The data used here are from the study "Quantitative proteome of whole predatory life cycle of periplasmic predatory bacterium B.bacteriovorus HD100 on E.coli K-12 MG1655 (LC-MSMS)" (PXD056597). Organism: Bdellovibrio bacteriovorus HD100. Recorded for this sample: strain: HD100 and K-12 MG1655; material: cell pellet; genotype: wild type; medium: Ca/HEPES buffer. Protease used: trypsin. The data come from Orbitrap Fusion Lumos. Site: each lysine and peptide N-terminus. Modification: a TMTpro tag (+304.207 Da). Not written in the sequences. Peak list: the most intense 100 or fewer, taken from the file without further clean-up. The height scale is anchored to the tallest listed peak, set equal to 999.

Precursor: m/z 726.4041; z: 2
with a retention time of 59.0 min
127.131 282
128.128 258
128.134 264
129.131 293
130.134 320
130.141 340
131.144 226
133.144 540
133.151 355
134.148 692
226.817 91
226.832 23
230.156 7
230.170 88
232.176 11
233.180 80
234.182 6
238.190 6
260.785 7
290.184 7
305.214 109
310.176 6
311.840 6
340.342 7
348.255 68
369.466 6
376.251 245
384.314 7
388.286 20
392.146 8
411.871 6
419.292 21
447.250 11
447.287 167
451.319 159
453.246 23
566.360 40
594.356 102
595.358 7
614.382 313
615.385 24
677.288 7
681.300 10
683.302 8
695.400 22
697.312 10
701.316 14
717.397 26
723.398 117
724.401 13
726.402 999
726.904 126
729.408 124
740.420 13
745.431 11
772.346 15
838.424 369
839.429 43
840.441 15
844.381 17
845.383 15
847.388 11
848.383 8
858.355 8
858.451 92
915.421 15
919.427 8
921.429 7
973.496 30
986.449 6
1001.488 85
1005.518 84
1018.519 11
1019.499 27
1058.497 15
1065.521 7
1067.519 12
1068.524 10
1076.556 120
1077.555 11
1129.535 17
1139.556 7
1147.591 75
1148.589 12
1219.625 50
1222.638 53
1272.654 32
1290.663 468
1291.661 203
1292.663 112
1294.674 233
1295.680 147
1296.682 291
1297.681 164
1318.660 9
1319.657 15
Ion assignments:
451.319 y1 +K
614.382 y2 +Y
729.408 y3 +D
858.451 y4 +E
1005.518 y5 +F
1076.556 y6 +A
376.251 b1 +A
447.287 b2 +A
594.356 b3 +F
723.398 b4 +E
838.424 b5 +D
1001.488 b6 +Y
840.441 y4-H2O
348.255 a1
419.292 a2
566.360 a3
695.400 a4
973.496 a6
717.397 precursor-H2O++
726.402 precursor++
392.146 internal-FED
305.214 intact tag
127.131 tag reporter
128.128 tag reporter
128.134 tag reporter
129.131 tag reporter
130.134 tag reporter
130.141 tag reporter
131.144 tag reporter
133.144 tag reporter
133.151 tag reporter
134.148 tag reporter
595.358 b3 isotope
615.385 y2 isotope
724.401 b4 isotope
726.904 precursor++ isotope
839.429 b5 isotope
1077.555 y6 isotope
Assignment: AAFEDYK, 0.99
Theoretical neutral mass: 1450.7953 Da
Precursor error: -1.2 ppm
Bond coverage: 6 of 6
Protein's organism: Bdellovibrio bacteriovorus
Observed mass: 1450.794 Da